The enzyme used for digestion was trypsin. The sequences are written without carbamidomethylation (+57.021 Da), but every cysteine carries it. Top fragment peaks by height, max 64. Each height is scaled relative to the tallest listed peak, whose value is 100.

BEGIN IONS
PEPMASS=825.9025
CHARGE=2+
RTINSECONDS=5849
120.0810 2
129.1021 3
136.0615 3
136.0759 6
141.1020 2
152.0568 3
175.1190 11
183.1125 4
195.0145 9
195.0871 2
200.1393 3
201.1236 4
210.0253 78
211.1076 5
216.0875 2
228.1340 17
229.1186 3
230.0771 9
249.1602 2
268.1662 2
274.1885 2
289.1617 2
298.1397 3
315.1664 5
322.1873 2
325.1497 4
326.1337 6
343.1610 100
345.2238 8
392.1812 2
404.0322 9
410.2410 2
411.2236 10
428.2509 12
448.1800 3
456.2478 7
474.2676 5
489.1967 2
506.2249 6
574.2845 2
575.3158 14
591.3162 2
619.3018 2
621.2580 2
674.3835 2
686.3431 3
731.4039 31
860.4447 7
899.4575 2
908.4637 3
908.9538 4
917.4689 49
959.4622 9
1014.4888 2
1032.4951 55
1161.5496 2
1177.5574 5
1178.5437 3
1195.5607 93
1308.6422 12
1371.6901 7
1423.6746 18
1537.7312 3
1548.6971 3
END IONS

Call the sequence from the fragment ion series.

With m/z 825.9025 and charge 2+, the precursor has a neutral mass of 1649.790 Da.

Reading the y ions from the C-terminus, with water plus a proton (19.018) as the start:
y1 175.1190: +156.1012 = R
y2 274.1885: +99.0695 = V
y3 345.2238: +71.0353 = A
y4 474.2676: +129.0438 = E
y5 575.3158: +101.0482 = T
y6 674.3835: +99.0677 = V
y7 731.4039: +57.0204 = G
y8 860.4447: +129.0408 = E
y9 917.4689: +57.0242 = G
y10 1032.4951: +115.0262 = D
y11 1195.5607: +163.0656 = Y
y12 1308.6422: +113.0815 = L/I
y13 1423.6746: +115.0324 = D
Mass difference, last y ion to MH+: 227.12 = tentatively A + R, or L/I + N, or Q + V, order unknown

b ladder, read from the N-terminal end, beginning with a proton (1.007):
b2 228.1340: +227.1267 = tentatively A + R, or L/I + N, or Q + V, order unknown
b3 343.1610: +115.0270 = D
b4 456.2478: +113.0868 = L/I

Together the steps give <227.1267>DLYDGEGVTEAVR, with each open stretch written as its mass. Read L as L or I.

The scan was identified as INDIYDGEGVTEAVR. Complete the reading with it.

Gap 227.1267 -> IN (227.127)
Peptide mass: 1649.790 Da (calculated).

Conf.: very high, 99%
Labelled peaks: b3 (343.1610), y11 (1195.5607), y10 (1032.4951), y9 (917.4689), y7 (731.4039), y13 (1423.6746), b2 (228.1340), y5 (575.3158), a4 (428.2509), y12 (1308.6422), y1 (175.1190), int. ND (230.0771), y3 (345.2238), y8 (860.4447), b4 (456.2478), int. NDIY (506.2249), b3-NH3 (326.1337), immonium Y (136.0759), y4 (474.2676), a3 (315.1664), b2-NH3 (211.1076), int. VT (201.1236), int. VT-H2O (183.1125), b3-H2O (325.1497), int. DI (229.1186), a2 (200.1393), y11-NH3 (1178.5437), y6 (674.3835), y2 (274.1885), y10-H2O (1014.4888), int. DIY (392.1812), y9-H2O (899.4575)